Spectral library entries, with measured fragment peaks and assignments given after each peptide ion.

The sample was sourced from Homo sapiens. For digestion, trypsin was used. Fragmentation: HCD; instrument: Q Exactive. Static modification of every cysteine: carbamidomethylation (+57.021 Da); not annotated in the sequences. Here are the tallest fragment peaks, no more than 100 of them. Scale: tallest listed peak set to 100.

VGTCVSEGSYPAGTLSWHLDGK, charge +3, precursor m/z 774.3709
120.080 26
129.102 26 a2
133.043 17 immonium C(cam)
133.061 6
136.076 79 immonium Y
141.102 15 internal-PA-CO
147.113 20 y1
157.097 14 b2
159.091 24 immonium W
169.097 13 internal-PA
173.128 16 internal-LS-CO
175.119 7
185.165 33
187.108 13 y2-NH3
200.139 6
201.124 22 internal-LS
204.134 35 y2
213.160 22
215.139 21 internal-TL
216.098 6
217.082 6 internal-SE
226.119 6 internal-PAG
229.155 13
242.150 14
244.092 21
258.145 14 b3
262.085 17 internal-TC
270.144 7
299.171 7
319.160 16 y3
327.167 17 internal-PAGT
400.163 12 b4-H2O
418.175 17 b4
426.234 6
432.244 18 y4
473.231 6
491.249 7
500.309 27
503.152 6
506.187 15
514.272 7
517.239 13 b5
569.303 18 y5
587.257 7
627.331 6
632.325 28 y12-H2O^2
641.333 100 y12^2
644.807 13
685.283 6
722.858 17 y13^2
751.833 6
753.841 17
755.393 7 y6
756.338 6
757.378 14 y14-H2O^2
763.845 6
764.357 15
765.346 14
766.858 7
767.346 17
768.703 6
770.370 18
776.360 62
789.380 14
794.883 12 y15^2
795.387 18 y15^2 isotope
796.350 6
842.418 34 y7
843.410 18
851.413 14
859.367 32 b9-H2O
893.914 13 y17-H2O^2
902.926 41 y17^2
903.424 52 y17^2 isotope
952.462 24 y18^2
955.501 23 y8
967.443 13
980.460 21
1004.505 6
1015.538 6
1022.429 28 b10-H2O
1032.459 11
1033.505 7
1040.422 15 b10
1056.532 7 y9
1078.520 17
1104.574 18
1112.514 8
1113.568 37 y10
1131.556 17
1132.569 30
1133.555 13
1143.526 12
1172.530 7
1184.576 16
1245.627 11
1281.656 66 y12
1301.599 6
1302.577 15
1332.663 19
Probability correct: 99%